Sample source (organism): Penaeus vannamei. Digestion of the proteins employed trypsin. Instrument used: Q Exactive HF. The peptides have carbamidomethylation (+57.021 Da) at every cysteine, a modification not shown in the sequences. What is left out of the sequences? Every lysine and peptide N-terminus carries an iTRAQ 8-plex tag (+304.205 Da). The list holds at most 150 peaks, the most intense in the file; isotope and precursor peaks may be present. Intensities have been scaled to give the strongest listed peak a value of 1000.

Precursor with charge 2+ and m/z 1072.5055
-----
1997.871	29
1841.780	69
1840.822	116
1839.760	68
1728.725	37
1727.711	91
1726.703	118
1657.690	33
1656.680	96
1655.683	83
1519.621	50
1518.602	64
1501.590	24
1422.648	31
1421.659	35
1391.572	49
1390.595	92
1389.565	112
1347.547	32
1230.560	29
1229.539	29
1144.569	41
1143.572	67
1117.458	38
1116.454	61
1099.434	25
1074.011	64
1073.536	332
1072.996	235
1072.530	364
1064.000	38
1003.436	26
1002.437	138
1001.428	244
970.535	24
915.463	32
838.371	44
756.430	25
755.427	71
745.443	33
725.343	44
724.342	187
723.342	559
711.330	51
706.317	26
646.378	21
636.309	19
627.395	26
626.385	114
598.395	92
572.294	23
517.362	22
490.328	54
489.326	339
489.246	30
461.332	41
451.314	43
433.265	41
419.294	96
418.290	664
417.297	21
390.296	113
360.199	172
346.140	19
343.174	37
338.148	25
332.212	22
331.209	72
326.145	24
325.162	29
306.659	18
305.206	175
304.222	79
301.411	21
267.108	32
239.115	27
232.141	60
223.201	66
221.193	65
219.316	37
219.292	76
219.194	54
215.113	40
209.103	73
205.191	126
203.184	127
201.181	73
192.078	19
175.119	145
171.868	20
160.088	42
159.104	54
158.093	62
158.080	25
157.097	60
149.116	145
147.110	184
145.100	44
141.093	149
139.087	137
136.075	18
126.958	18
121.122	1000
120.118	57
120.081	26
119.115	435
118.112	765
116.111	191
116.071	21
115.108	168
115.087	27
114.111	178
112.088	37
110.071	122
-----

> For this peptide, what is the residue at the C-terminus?
The residue is arginine (R).

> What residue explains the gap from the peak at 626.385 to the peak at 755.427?
With a residue mass of 129.043, glutamate (E) matches the gap of 129.042.

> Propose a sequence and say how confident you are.
LAHECIDYDSFEQGR (99%)

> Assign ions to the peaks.
y(1) = 175.12; y(2) = 232.14; y(3) = 360.20; y(4) = 489.25; y(5) = 636.31; y(6) = 723.34; y(7) = 838.37; y(8) = 1001.43; y(9) = 1116.45; y(10) = 1229.54; y(11) = 1389.57; y(12) = 1518.60; y(13) = 1655.68; y(14) = 1726.70; b(1) = 418.29; b(2) = 489.33; b(3) = 626.39; b(4) = 755.43; b(5) = 915.46; b(7) = 1143.57; b(7)^2+ = 572.29; b(9) = 1421.66; b(9)^2+ = 711.33; y(1)-NH3 = 158.09; y(2)-NH3 = 215.11; y(3)-NH3 = 343.17; y(6)-NH3 = 706.32; y(9)-NH3 = 1099.43; y(12)-NH3 = 1501.59; a(1) = 390.30; a(2) = 461.33; a(3) = 598.40; parent-NH3^2+ = 1064.00; internal-AH = 209.10; internal-HE-CO = 239.12; internal-HE = 267.11; immonium H = 110.07; immonium R-NH3 = 112.09; immonium Y = 136.08; reporter = 114.11; reporter = 115.11; reporter = 116.11; reporter = 118.11; reporter = 119.12; reporter = 120.12; reporter = 121.12; b(1) 13C = 419.29; b(2) 13C = 490.33; b(3) 13C = 627.40; y(6) 13C = 724.34; y(6) 13C2 = 725.34; b(4) 13C = 756.43; y(8) 13C = 1002.44; y(8) 13C2 = 1003.44; y(9) 13C = 1117.46; b(7) 13C = 1144.57; y(13) 13C = 1656.68; y(13) 13C2 = 1657.69; y(14) 13C = 1727.71; y(14) 13C2 = 1728.73

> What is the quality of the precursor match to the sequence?
The error is +0.8 ppm relative to the theoretical m/z of 1072.5046.

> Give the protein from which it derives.
Putative triacylglycerol lipase (C7M84_014708, A0A3R7PD87), residues 425 to 439 (other genes whose proteins hold it: 1).

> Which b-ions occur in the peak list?
b1, b2, b3, b4, b5, b7 and b9.